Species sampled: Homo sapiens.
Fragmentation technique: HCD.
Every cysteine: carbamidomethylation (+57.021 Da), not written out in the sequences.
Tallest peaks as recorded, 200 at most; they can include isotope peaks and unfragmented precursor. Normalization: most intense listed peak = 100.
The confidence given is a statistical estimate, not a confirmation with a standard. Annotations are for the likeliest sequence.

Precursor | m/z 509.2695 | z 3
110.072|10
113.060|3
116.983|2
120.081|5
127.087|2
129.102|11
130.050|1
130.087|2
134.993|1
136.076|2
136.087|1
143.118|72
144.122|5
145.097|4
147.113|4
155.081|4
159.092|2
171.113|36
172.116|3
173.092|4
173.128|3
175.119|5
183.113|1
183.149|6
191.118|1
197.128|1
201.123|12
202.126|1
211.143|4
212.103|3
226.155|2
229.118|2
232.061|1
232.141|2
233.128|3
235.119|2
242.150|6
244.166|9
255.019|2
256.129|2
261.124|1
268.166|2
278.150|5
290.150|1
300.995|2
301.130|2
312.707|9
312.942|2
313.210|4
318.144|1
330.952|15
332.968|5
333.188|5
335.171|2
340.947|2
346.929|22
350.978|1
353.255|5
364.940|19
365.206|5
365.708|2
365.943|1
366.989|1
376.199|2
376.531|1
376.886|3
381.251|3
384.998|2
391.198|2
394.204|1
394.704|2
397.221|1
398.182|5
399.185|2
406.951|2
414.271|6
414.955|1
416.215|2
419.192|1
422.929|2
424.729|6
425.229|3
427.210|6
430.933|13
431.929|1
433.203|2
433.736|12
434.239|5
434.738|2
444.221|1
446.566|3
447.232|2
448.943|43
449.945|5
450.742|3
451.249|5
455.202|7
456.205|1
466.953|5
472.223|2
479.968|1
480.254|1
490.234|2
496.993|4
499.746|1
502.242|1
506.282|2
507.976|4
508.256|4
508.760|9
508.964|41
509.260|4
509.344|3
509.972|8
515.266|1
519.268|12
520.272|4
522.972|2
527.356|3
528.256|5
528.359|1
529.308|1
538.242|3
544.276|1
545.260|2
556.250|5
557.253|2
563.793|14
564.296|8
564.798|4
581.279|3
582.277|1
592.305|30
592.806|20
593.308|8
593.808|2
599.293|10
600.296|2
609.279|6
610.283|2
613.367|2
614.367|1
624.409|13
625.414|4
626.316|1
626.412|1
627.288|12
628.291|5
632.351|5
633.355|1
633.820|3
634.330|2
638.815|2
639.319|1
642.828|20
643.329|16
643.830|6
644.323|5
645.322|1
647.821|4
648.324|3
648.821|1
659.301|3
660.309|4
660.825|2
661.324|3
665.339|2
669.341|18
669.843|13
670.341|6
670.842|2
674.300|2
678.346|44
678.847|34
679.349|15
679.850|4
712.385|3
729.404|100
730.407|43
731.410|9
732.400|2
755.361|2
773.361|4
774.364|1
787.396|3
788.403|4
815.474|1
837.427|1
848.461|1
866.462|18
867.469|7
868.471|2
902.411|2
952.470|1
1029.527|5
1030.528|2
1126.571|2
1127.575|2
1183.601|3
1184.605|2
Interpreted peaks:
| m/z | ion |
|---|---|
| 110.072 | imm H |
| 127.087 | int GP-CO |
| 136.076 | imm Y |
| 143.118 | a2 |
| 144.122 | a2 13C |
| 145.097 | int AT-CO |
| 155.081 | int GP |
| 159.092 | imm W |
| 171.113 | b2 |
| 172.116 | b2 13C |
| 173.092 | int AT |
| 175.119 | y1 |
| 183.149 | int PI-CO |
| 211.143 | int PI |
| 232.141 | y2 |
| 233.128 | int PY-CO |
| 235.119 | int HP |
| 242.150 | b3 |
| 256.129 | int TGP |
| 261.124 | int PY |
| 301.130 | int YH |
| 318.144 | int GPY |
| 333.188 | y3 |
| 365.206 | y6²⁺ |
| 365.708 | y6²⁺ 13C |
| 397.221 | int PIW |
| 398.182 | int PYH |
| 399.185 | int PYH 13C |
| 419.192 | int TGPY |
| 424.729 | y7-H2O²⁺ |
| 425.229 | y7-H2O²⁺ 13C |
| 433.736 | y7²⁺ |
| 434.239 | y7²⁺ 13C |
| 434.738 | y7²⁺ 13C2 |
| 455.202 | int GPYH |
| 456.205 | int GPYH 13C |
| 502.242 | y4-NH3 |
| 515.266 | y8²⁺ |
| 519.268 | y4 |
| 520.272 | y4 13C |
| 563.793 | y9²⁺ |
| 564.296 | y9²⁺ 13C |
| 564.798 | y9²⁺ 13C2 |
| 592.305 | y10²⁺ |
| 592.806 | y10²⁺ 13C |
| 593.308 | y10²⁺ 13C2 |
| 593.808 | y10²⁺ 13C3 |
| 632.351 | y5 |
| 633.355 | y5 13C |
| 633.820 | y11-H2O²⁺ |
| 642.828 | y11²⁺ |
| 643.329 | y11²⁺ 13C |
| 643.830 | y11²⁺ 13C2 |
| 669.341 | y12-H2O²⁺ |
| 669.843 | y12-H2O²⁺ 13C |
| 670.341 | y12-H2O²⁺ 13C2 |
| 670.842 | y12-H2O²⁺ 13C3 |
| 678.346 | y12²⁺ |
| 678.847 | y12²⁺ 13C |
| 679.349 | y12²⁺ 13C2 |
| 679.850 | y12²⁺ 13C3 |
| 729.404 | y6 |
| 730.407 | y6 13C |
| 731.410 | y6 13C2 |
| 866.462 | y7 |
| 867.469 | y7 13C |
| 868.471 | y7 13C2 |
| 1029.527 | y8 |
| 1030.528 | y8 13C |
| 1126.571 | y9 |
| 1127.575 | y9 13C |
| 1183.601 | y10 |
| 1184.605 | y10 13C |
Peptide candidates:
1. AVATGPYHPIWTGR [high]
Modifications: none | Chemical formula: C71H104N20O18 | Error: +1.9 ppm | Intensity explained: 59% | Taxon: Homo sapiens | Precursor neutral mass: 1524.787 Da | Stretches of unproven order: A1-V2